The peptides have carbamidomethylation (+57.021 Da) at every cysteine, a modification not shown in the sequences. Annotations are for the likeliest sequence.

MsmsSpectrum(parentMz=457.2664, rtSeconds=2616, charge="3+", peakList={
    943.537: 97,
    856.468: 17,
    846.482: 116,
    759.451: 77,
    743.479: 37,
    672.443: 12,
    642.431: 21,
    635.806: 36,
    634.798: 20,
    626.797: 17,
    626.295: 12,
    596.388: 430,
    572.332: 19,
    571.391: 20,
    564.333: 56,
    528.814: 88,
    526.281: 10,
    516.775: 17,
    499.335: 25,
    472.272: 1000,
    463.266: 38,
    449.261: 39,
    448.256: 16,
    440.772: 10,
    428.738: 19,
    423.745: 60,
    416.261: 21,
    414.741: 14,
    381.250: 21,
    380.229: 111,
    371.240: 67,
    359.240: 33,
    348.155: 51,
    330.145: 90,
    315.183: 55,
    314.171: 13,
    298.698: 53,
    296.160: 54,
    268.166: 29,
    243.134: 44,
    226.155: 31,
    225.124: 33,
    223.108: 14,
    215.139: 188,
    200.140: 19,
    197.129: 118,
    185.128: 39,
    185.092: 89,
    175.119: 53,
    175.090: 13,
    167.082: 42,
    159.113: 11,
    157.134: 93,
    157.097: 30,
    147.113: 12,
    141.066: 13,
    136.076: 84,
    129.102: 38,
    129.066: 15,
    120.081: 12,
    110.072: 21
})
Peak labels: {"136.076": "immonium Y", "157.097": "internal PS-28", "157.134": "internal LA-28", "167.082": "internal PS-18", "175.119": "y1", "185.092": "internal PS", "185.128": "internal LA", "197.129": "internal PV", "215.139": "a2", "225.124": "b2-18", "226.155": "internal PK", "243.134": "b2", "296.160": "b3-18", "298.698": "y5^2", "314.171": "b3", "330.145": "internal PSY-18", "348.155": "internal PSY", "371.240": "y3", "380.229": "y6^2", "414.741": "y7-18^2", "423.745": "y7^2", "463.266": "y8-18^2", "472.272": "y8^2", "499.335": "y4", "528.814": "y9^2", "564.333": "y10^2", "596.388": "y5", "759.451": "y6", "846.482": "y7", "943.537": "y8"}
Putative IDs:
1. ELALPSYPKPVR [99%]
Modified residues: none
Molecular formula: C64H104N16O17
Precursor error: +0.6 ppm
Intensity explained: 83%
Species: Homo sapiens
Observed mass: 1368.777 Da
Residues the ladder does not order: E1-L2, P10-V11

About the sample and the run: Sampled organism(s): Homo sapiens. Spectra were acquired by HCD fragmentation.